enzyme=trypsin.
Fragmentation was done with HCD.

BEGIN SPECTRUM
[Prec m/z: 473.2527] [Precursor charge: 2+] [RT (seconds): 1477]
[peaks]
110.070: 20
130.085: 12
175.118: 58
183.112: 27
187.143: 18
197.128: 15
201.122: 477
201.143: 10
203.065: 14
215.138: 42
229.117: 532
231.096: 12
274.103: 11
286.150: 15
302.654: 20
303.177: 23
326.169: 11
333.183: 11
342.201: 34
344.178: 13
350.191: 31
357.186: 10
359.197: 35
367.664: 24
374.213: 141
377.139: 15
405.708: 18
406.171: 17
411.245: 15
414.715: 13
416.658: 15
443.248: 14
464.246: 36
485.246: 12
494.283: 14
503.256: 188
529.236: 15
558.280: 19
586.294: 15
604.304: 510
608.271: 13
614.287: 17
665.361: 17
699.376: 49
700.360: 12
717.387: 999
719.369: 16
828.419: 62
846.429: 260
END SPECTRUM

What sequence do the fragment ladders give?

At charge 2+, a precursor m/z of 473.2527 gives a neutral mass of 944.491 Da.

The y series is read from the C-terminus and starts from water plus a proton (19.018):
y1 175.118: +156.100 = R
y2 303.177: +128.059 = Q
y3 374.213: +71.036 = A
y4 503.256: +129.043 = E
y5 604.304: +101.048 = T
y6 717.387: +113.083 = L/I
y7 846.429: +129.042 = E
Intact peptide (MH+) less the final y ion: 99.07 = V

Take a proton (1.007) as the start and read the b series from the N-terminus:
b2 229.117: +228.110 = maybe D + L/I, or E + V, or M + P; order not shown
b3 342.201: +113.084 = L/I
b4 443.248: +101.047 = T

Spectrum assigned to VELTEAQR (calc. 944.493 Da). Note that the steps do not separate L from I.

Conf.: 99%
Fragment ions: 175.118 (y1), 187.143 (internal-LT-CO), 197.128 (internal-LT-H2O), 201.122 (a2), 215.138 (internal-LT), 229.117 (b2), 231.096 (internal-TE), 286.150 (y2-NH3), 302.654 (y5²⁺), 303.177 (y2), 326.169 (internal-ELT-H2O), 342.201 (b3), 344.178 (internal-ELT), 350.191 (y6-H2O²⁺), 357.186 (y3-NH3), 359.197 (y6²⁺), 374.213 (y3), 414.715 (y7-H2O²⁺), 443.248 (b4), 464.246 (parent-H2O²⁺), 485.246 (y4-H2O), 503.256 (y4), 586.294 (y5-H2O), 604.304 (y5), 699.376 (y6-H2O), 700.360 (y6-NH3), 717.387 (y6), 828.419 (y7-H2O), 846.429 (y7)